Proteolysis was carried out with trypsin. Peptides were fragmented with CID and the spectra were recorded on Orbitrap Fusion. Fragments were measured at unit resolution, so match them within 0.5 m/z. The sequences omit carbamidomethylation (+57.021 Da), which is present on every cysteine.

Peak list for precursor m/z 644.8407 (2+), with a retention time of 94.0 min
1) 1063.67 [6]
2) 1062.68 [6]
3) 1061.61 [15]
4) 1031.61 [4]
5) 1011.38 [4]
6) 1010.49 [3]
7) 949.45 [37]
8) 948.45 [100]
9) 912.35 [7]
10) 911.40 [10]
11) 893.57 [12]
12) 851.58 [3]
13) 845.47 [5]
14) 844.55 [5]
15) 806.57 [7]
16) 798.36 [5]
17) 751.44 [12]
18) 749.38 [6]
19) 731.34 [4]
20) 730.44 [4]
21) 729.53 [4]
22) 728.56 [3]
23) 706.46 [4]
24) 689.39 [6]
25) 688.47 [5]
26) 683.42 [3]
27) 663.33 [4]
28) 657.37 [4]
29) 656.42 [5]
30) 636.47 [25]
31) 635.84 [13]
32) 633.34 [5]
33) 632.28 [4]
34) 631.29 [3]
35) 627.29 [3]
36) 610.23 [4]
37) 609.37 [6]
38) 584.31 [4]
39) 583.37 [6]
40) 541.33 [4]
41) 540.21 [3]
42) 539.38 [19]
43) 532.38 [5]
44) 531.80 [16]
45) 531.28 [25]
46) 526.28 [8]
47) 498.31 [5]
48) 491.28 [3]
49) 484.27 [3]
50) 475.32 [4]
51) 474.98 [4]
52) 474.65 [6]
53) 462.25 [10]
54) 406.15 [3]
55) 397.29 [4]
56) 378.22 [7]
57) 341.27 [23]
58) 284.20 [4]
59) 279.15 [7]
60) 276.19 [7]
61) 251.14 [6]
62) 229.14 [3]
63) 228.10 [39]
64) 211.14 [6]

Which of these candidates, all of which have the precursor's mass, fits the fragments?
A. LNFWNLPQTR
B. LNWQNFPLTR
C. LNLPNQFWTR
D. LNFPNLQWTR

Candidate C.

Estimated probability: 0.99
Fragment assignments: 211.14 is b2-NH3, 228.10 is b2, 276.19 is y2, 341.27 is b3, 462.25 is y3, 531.28 is y8(2+), 609.37 is y4, 635.84 is precursor-H2O(2+), 663.33 is b6-NH3, 948.45 is y7, 949.45 is y7 13C, 1061.61 is y8, 1062.68 is y8 13C